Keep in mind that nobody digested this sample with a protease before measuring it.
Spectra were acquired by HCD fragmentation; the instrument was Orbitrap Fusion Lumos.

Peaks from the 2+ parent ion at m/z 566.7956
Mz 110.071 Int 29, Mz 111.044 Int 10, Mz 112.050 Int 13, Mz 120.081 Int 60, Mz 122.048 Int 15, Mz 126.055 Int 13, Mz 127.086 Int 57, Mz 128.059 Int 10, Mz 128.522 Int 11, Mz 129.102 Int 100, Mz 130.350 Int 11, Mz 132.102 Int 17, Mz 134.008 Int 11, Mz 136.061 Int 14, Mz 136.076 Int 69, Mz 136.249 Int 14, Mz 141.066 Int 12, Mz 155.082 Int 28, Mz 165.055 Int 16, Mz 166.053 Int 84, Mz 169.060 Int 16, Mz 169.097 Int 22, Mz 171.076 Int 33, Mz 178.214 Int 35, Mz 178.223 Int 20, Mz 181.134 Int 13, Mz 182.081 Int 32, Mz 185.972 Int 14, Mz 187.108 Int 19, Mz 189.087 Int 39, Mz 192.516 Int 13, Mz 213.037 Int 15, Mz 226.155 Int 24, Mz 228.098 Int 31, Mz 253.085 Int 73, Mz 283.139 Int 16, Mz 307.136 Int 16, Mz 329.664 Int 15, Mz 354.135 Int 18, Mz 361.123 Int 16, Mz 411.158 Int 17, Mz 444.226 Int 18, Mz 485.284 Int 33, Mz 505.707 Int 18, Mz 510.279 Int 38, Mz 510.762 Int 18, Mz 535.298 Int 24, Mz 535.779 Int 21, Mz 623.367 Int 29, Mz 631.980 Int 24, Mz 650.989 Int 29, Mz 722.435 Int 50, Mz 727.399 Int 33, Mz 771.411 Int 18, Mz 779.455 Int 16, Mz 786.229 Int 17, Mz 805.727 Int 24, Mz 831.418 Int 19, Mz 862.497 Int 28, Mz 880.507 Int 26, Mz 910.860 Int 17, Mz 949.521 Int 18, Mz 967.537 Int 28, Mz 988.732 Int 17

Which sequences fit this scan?
- KPFHLVGTSM[Oxidation] [0.99]

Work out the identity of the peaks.
166.05 y1, 253.09 y2, 120.08 immonium F, 722.44 b6, 189.09 y2-CH4SO, 510.28 b4, 110.07 immonium H, 623.37 b5, 967.54 b9, 862.50 b8-H2O, 880.51 b8, 226.16 b2, 949.52 b9-H2O, 354.14 y3, 411.16 y4, 779.46 b7

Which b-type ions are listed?
b2, b4, b5, b6, b7, b8 and b9.

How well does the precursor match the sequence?
A theoretical m/z of 566.7946 puts the error at +1.7 ppm.